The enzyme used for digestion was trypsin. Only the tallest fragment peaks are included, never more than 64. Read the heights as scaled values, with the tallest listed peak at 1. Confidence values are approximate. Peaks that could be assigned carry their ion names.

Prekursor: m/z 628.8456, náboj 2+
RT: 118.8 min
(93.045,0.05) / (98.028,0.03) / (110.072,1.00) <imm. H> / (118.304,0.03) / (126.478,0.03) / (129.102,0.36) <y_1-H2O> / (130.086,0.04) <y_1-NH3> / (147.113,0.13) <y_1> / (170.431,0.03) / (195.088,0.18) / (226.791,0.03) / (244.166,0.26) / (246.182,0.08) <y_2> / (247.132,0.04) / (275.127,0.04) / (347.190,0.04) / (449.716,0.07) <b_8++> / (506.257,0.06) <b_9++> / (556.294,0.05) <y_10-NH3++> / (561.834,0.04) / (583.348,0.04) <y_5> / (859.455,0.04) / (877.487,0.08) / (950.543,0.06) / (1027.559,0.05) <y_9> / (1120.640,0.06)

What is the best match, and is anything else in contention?
KTDELSSHLVK 99%

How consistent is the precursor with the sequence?
Taking 628.8459 as the calculated m/z, the error equals -0.5 ppm.

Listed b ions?
b8 and b9.

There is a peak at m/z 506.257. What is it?
The ion observed at m/z 506.257 is b_9++. It represents the first 9 residues (KTDELSSHL), charge 2+.

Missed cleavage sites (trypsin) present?
The count is 1, after K1.